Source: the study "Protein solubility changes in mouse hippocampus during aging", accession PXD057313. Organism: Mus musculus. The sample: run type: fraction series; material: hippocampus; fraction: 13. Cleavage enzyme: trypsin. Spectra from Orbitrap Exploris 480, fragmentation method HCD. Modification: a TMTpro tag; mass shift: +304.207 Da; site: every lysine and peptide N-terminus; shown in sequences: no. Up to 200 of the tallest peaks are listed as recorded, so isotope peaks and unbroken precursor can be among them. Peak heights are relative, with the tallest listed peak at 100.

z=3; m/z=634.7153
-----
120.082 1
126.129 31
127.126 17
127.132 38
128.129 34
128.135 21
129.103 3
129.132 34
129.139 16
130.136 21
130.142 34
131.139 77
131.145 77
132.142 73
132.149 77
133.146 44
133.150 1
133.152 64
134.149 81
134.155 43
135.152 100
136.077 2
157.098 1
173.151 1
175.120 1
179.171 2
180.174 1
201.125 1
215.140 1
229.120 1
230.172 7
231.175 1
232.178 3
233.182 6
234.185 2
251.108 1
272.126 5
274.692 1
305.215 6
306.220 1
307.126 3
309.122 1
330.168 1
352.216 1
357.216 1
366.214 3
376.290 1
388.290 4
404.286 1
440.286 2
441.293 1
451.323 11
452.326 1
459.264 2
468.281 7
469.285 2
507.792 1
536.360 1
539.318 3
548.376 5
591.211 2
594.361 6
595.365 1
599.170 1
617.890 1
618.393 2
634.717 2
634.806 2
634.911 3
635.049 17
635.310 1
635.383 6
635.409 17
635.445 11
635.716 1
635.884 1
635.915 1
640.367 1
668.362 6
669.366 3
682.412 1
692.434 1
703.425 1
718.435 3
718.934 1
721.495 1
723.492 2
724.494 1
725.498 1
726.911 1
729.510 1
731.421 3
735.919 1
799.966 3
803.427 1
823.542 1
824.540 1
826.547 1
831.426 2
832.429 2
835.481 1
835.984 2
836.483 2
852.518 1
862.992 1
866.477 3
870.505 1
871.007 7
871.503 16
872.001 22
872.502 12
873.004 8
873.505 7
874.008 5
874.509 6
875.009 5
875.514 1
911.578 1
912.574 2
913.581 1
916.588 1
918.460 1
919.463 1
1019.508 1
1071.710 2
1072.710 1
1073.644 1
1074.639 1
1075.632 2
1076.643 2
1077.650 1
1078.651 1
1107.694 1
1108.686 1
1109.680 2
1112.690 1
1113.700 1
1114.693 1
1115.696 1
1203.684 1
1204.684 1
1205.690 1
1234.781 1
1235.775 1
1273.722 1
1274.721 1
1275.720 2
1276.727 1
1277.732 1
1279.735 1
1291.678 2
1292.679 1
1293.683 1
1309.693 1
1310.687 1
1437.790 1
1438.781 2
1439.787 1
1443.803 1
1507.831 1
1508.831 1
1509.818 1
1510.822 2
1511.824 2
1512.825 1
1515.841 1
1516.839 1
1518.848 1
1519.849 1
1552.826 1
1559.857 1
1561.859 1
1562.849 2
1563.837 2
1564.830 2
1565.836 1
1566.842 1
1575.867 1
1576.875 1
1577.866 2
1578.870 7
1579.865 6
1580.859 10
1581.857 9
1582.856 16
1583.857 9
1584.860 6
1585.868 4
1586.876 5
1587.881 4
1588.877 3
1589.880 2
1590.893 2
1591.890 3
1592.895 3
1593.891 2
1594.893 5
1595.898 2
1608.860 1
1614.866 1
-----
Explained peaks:
* 451.323 = y1 +K
* 1071.710 = y4 +STK
* 536.360 = y4 2+
* 1234.781 = y5 +Y
* 617.890 = y5 2+
* 682.412 = y6 2+ +E
* 468.281 = b1 +Y
* 539.318 = b2 +A
* 668.362 = b3 +E
* 831.426 = b4 +Y
* 918.460 = b5 +S
* 1019.508 = b6 +T
* 440.286 = a1
* 640.367 = a3
* 803.427 = a4
* 634.717 = p 3+
* 136.077 = immonium Y
* 305.215 = tag ion
* 126.129 = reporter ion
* 127.126 = reporter ion
* 127.132 = reporter ion
* 128.129 = reporter ion
* 128.135 = reporter ion
* 129.132 = reporter ion
* 129.139 = reporter ion
* 130.136 = reporter ion
* 130.142 = reporter ion
* 131.139 = reporter ion
* 131.145 = reporter ion
* 132.142 = reporter ion
* 132.149 = reporter ion
* 133.146 = reporter ion
* 133.150 = reporter ion
* 133.152 = reporter ion
* 134.149 = reporter ion
* 134.155 = reporter ion
* 135.152 = reporter ion
* 306.220 = tag ion iso1
* 441.293 = a1 iso1
* 452.326 = y1 iso1
* 469.285 = b1 iso1
* 618.393 = y5 2+ iso1
* 669.366 = b3 iso1
* 832.429 = b4 iso1
* 919.463 = b5 iso1
* 1072.710 = y4 iso1
* 1235.775 = y5 iso1
Leading candidate: YAEYSTKK
Probability: 0.90
Close rivals: n/a
Chemical formula: C69[13C]21H143N13[15N]6O24 | Precursor error: +8.4 ppm | Matched intensity: 69% | Protein: Diacylglycerol kinase beta (Dgkb, Q6NS52) | Taxon: Mus musculus